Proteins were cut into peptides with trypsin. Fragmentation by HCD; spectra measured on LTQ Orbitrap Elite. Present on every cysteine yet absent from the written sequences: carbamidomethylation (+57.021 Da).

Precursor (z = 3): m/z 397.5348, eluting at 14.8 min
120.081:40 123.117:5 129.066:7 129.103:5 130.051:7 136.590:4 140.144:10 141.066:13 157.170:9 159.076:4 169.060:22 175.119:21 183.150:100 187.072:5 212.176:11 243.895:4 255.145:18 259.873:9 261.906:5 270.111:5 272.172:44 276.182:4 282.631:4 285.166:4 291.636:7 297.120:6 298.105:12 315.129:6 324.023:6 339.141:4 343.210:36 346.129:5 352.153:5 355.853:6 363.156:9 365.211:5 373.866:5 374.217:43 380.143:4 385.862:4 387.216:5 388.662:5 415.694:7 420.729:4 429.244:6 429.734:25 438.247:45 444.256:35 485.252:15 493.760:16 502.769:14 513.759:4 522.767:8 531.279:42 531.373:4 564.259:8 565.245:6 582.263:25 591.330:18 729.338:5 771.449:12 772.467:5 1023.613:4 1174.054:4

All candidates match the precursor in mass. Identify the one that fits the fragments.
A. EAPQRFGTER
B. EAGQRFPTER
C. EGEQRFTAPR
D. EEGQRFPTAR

Which one? C, EGEQRFTAPR. The number of matched b and y ions is 2 for A, 2 for B, 11 for C and 6 for D.

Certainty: 99%
Peak labels: y7^2+ (438.25), y2 (272.17), y6^2+ (374.22), y9^2+ (531.28), imm F (120.08), y3 (343.21), y4 (444.26), b5-H2O (582.26), y7-NH3^2+ (429.73), b2-H2O (169.06), y1 (175.12), y5 (591.33), y2-NH3 (255.15), y8-H2O^2+ (493.76), y8^2+ (502.77), b3-H2O (298.11), y9-NH3^2+ (522.77), b7-H2O^2+ (415.69), b5-H2O^2+ (291.64), y7-H2O^2+ (429.24), GEQ-H2O internal (297.12), GEQ internal (315.13), y6-H2O^2+ (365.21), b2 (187.07), b6-H2O (729.34), a2 (159.08), y2^2+ (136.59), QR internal (285.17)